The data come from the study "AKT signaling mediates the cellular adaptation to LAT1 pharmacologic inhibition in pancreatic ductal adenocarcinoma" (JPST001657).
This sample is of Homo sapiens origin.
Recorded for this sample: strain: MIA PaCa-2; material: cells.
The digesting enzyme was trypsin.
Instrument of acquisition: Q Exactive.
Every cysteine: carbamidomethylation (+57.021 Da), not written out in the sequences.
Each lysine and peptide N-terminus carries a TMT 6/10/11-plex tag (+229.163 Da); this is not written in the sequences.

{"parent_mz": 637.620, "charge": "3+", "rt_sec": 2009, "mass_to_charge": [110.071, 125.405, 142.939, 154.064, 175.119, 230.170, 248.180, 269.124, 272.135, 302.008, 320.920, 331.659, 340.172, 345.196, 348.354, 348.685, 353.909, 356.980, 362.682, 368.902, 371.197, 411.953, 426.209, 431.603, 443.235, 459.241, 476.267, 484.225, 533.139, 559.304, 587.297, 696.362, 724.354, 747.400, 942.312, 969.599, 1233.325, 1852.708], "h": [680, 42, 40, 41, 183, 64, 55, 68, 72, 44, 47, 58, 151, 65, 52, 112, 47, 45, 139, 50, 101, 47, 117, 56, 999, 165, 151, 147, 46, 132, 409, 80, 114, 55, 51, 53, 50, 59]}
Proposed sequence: DNQHQDEAEGDPGNR
Match confidence: 99%
Modified residues: only the fixed ones | Monoisotopic mass: 1909.8353 Da | Intensity explained: 70% | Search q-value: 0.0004 | Protein: Golgi integral membrane protein 4 (GOLIM4, O00461) | Order not shown by the fragments: Q5-D6, E7-D11, P12-N14
Matched peaks: 110.071 -> Imm-H, 175.119 -> y1, 230.170 -> tag ion, 269.124 -> int. PGN, 272.135 -> y2-NH3, 345.196 -> b1, 362.682 -> b4 2+, 426.209 -> y4-NH3, 443.235 -> y4, 459.241 -> b2, 484.225 -> b6 2+, 559.304 -> a3, 587.297 -> b3, 696.362 -> a4, 724.354 -> b4